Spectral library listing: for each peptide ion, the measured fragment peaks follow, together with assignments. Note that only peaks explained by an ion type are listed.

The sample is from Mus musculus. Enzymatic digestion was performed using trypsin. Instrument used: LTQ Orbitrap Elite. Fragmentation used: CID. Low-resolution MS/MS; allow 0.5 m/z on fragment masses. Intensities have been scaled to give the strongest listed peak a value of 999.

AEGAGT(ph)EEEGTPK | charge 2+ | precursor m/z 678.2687
BEGIN PEAKS
258.10:21 <b3+>
469.18:11 <b6-H3PO4+>
529.39:26 <y11-H3PO4++>
578.23:152 <y11++>
629.35:999 <prec-H3PO4++>
642.93:26 <y12++>
660.29:125 <y6+>
661.22:25 <y6+ 13C>
669.30:293 <prec-H2O++>
929.38:23 <y9-H3PO4+>
1027.27:42 <y9+>
1028.35:12 <y9+ 13C>
1080.31:33 <y10-H2O+>
1081.25:15 <y10-H2O+ 13C>
END PEAKS
Confidence in the match: 0.99

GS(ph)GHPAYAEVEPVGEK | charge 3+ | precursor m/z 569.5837
BEGIN PEAKS
362.22:76 <b8-H3PO4++>
426.82:158 <b9-H3PO4++>
443.87:36 <y8++>
516.07:34 <b5+>
525.31:226 <b10++>
529.16:365 <y5+>
530.20:119 <y5+ 13C>
537.11:595 <prec-H3PO4+++>
540.43:999 <b11-H3PO4++>
589.75:178 <b11++ or b12-H3PO4++>
658.28:240 <y6+>
659.33:85 <y6+ 13C>
757.43:122 <y7+>
758.32:52 <y7+ 13C>
950.35:97 <b9+>
END PEAKS
Confidence in the match: 0.98

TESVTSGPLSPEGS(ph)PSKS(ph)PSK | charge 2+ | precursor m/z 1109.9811
BEGIN PEAKS
712.34:14 <y7-H3PO4+>
810.40:48 <y7+>
811.28:16 <y7+ 13C>
941.37:22 <b10-H2O+>
942.31:11 <b10-H2O+ 13C>
986.06:31 <y19-H2O++>
1034.47:28 <y9+>
1035.40:11 <y9+ 13C>
1061.12:999 <prec-H3PO4++>
1162.48:33 <y11-H3PO4+>
1163.45:19 <y11-H3PO4+ 13C>
1249.48:10 <y12-H3PO4+>
1260.40:56 <y11+>
1261.42:30 <y11+ 13C>
1311.55:33 <b14-H3PO4+>
1312.53:30 <b14-H3PO4+ 13C>
1347.41:25 <y12+>
1348.51:24 <y12+ 13C>
1721.69:31 <b17+>
1722.67:19 <b17+ 13C>
END PEAKS
Confidence in the match: 0.95